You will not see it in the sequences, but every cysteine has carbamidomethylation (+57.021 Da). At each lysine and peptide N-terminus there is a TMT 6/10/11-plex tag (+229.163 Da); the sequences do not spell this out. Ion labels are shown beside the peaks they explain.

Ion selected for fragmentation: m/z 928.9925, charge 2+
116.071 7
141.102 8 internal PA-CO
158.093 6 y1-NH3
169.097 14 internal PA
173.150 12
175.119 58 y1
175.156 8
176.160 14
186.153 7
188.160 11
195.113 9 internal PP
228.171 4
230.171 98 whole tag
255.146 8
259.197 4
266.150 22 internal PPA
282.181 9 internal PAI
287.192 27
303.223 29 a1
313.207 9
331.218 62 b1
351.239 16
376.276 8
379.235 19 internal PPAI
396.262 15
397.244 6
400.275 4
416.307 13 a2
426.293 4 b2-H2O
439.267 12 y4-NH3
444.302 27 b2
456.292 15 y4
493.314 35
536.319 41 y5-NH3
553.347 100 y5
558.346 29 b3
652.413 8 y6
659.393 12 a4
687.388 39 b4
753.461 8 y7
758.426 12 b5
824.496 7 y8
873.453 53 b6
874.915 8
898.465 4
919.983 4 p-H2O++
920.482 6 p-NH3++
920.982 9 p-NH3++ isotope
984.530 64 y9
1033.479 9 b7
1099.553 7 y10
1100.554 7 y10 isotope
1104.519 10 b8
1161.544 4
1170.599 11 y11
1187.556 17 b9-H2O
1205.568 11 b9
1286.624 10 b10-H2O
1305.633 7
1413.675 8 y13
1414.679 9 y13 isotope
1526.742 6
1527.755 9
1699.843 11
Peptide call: TLNEADCATVPPAIR (99%)
Elemental formula: C76[13C]4H134N21[15N]O26S
Intensity explained: 79%
Protein's organism: Mus musculus
Residues whose order the peaks leave open: P12-I14

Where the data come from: Source species: Mus musculus. Sample conditions: strain: C57BL/6 background; material: tibialis anterior muscle; health: mixed: healthy and Duchenne muscular dystrophy models; time: 16 weeks of age; multiplexed genotypes: wild type, mdx, mdx52 (3 mice each); fraction: IEF fraction 41. enzyme=trypsin. Peptides were fragmented with HCD and the spectra were recorded on Q Exactive.